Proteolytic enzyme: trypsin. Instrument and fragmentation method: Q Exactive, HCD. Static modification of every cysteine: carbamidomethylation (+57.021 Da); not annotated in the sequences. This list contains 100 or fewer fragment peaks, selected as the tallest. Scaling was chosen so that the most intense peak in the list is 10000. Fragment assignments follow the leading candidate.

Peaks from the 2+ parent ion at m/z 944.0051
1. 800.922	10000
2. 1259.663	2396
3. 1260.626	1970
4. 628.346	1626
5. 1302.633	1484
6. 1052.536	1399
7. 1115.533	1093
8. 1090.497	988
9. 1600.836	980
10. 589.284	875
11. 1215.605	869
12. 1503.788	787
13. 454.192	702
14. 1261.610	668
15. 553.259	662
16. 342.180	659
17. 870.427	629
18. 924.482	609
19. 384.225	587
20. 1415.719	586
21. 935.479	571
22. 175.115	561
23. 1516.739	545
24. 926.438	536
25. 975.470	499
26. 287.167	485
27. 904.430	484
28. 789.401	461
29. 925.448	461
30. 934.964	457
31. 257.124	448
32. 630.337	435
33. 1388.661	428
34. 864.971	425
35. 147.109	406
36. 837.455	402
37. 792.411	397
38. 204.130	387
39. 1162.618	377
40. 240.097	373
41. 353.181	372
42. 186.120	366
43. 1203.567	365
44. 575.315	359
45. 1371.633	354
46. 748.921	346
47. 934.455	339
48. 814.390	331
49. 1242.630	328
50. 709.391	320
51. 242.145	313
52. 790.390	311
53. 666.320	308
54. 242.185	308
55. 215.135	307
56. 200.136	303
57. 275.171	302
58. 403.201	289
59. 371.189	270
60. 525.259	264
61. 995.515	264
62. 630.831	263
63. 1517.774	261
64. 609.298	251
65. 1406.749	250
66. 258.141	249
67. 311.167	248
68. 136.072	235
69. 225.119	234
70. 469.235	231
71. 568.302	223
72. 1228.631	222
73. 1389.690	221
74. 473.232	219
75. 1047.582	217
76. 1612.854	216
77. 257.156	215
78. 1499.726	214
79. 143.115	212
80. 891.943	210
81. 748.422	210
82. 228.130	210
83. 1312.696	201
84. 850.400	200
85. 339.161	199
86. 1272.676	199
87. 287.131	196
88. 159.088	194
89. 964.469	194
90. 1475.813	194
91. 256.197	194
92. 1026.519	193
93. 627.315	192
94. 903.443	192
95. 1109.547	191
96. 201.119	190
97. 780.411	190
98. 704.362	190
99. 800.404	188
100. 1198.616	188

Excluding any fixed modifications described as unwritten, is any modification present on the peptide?
Negative.

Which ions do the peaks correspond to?
internal-QQ	257.124
y2-NH3+	258.141
y2+	275.171
b3+	287.167
internal-PPF	342.180
b4+	384.225
y5+	575.315
b6+	628.346
y11++	630.337
y6+	704.362
y14-NH3++	792.411
y14++	800.922
y15++	864.971
y10+	1162.618
y11-NH3+	1242.630
y11+	1259.663
b12+	1312.696
y12-NH3+	1389.690
y12+	1406.749
y13+	1503.788
y14+	1600.836
b15+	1612.854

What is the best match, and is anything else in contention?
1. TGKPPFPPFTLETAQQK (99%)
Further peaks fit a co-eluting peptide: ELQQQGLDADSIWNNR (2+, m/z 943.95): y4+ 589.284, b5+ 627.315, y6+ 789.401, y7+ 904.430, y8+ 975.470, y9+ 1090.497, y12+ 1388.661